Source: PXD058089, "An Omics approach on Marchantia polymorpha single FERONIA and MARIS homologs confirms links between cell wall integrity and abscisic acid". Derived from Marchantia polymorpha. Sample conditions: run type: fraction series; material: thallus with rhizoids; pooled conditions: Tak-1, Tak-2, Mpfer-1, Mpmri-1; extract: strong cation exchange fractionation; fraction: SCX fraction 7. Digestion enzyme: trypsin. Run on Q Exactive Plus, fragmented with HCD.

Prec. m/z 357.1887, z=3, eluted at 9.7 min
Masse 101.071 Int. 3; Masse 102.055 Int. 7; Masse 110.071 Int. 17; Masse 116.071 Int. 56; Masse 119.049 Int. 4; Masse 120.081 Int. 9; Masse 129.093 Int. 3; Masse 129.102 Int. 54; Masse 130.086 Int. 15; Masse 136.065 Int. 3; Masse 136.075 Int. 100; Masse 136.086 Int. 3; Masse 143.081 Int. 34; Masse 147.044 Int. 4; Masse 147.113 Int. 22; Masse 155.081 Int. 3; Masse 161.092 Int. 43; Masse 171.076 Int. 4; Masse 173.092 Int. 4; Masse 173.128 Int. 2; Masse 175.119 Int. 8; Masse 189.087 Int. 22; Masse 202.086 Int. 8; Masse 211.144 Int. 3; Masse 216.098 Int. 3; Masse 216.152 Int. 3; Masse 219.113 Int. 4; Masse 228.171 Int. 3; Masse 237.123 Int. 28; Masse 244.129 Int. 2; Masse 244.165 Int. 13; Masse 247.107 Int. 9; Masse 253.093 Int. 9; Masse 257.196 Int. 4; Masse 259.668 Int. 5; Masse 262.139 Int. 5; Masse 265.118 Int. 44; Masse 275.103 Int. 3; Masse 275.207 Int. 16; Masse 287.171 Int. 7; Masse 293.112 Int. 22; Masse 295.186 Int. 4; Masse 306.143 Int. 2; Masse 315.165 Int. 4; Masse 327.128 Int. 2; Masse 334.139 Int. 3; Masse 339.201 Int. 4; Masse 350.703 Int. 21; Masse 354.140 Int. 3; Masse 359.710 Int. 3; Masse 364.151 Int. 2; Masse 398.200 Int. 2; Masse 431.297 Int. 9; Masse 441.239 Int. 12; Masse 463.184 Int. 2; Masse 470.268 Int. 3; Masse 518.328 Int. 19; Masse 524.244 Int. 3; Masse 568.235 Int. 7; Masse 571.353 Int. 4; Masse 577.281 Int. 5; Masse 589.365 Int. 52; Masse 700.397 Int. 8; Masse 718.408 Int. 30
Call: STYEASGVKK 99%
Mods: none
Chemical formula: C46H76N12O17
Mass error: -0.8 ppm
Matched intensity: 72%
Bond coverage: 7 of 9
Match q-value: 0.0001
From protein: Aminopeptidase (AXG93_1193s1200, A0A176WNE6)
Residues: 165-174
Precursor neutral mass: 1068.544 Da
Order not shown by the fragments: S1-T2, G7-V8
Labelled peaks:
147.113 y1+
275.207 y2+
431.297 y4+
216.152 y4++
518.328 y5+
259.668 y5++
589.365 y6+
295.186 y6++
718.408 y7+
359.710 y7++
441.239 y8++
189.087 b2+
129.102 y1-H2O+
130.086 y1-NH3+
257.196 y2-H2O+
571.353 y6-H2O+
700.397 y7-H2O+
350.703 y7-H2O++
171.076 b2-H2O+
334.139 b3-H2O+
463.184 b4-H2O+
161.092 a2+
216.098 internal-ASG
228.171 internal-VK
237.123 internal-TY-CO
244.129 internal-SGV
247.107 internal-TY-H2O
265.118 internal-TY
275.103 internal-YE-H2O
293.112 internal-YE
315.165 internal-ASGV
364.151 internal-YEA
102.055 imm(E)
136.075 imm(Y)